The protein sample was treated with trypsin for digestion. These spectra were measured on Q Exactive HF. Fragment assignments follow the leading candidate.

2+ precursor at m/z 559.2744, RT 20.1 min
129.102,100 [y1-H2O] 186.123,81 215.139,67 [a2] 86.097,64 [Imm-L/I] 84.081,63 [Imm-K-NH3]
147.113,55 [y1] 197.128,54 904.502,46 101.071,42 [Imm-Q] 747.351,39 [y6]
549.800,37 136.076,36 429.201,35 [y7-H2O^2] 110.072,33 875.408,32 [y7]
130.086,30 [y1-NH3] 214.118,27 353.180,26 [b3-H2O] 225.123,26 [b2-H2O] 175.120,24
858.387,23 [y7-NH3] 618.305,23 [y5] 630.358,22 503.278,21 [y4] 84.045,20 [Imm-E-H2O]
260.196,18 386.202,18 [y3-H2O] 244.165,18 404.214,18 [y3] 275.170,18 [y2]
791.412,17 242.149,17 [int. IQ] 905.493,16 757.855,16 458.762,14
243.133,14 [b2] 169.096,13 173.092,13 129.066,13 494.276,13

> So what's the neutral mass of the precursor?
1116.534 Da [(m/z − 1.00728) × 2].

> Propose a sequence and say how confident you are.
EIQEDVEQK - 99%